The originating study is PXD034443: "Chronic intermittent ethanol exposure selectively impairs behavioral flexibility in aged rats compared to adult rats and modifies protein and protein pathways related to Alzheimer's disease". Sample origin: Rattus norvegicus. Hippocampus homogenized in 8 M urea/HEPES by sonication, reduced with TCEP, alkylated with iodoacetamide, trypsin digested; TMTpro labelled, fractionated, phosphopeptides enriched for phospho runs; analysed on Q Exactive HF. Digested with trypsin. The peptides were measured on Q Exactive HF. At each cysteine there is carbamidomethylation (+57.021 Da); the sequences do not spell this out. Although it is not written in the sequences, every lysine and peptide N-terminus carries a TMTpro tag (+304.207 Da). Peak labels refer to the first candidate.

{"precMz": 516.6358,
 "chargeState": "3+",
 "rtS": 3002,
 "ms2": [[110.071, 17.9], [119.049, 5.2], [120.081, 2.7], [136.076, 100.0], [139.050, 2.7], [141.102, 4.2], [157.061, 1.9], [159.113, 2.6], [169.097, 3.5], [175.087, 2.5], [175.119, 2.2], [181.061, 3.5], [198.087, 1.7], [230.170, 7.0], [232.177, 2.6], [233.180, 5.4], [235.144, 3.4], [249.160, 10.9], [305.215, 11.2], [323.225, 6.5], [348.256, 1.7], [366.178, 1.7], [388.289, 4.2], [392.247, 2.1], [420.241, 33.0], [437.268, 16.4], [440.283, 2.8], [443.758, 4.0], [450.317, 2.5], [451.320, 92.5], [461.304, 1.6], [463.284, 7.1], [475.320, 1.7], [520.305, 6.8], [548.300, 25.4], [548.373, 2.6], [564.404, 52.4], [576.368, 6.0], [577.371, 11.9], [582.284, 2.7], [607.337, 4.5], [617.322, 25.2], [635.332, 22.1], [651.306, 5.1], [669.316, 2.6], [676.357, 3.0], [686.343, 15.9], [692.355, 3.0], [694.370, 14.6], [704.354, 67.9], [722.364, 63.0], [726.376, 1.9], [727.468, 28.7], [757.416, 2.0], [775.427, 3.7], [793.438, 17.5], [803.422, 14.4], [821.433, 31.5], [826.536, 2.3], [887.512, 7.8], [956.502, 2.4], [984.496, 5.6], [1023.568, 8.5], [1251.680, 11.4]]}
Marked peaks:
- 451.320: y1
- 564.404: y2
- 727.468: y3
- 826.536: y4
- 420.241: b1
- 548.300: b2
- 635.332: b3
- 722.364: b4
- 821.433: b5
- 984.496: b6
- 617.322: b3-18
- 704.354: b4-18
- 803.422: b5-18
- 392.247: a1
- 520.305: a2
- 607.337: a3
- 694.370: a4
- 793.438: a5
- 956.502: a6
- 136.076: imm Y
- 305.215: intact tag
Interpretation: DQSSVYLK [99%]
Modified residues: only the fixed ones
Monoisotopic mass: 1546.8852 Da
Intensity explained: 74%
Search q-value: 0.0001
Protein's organism: Rattus norvegicus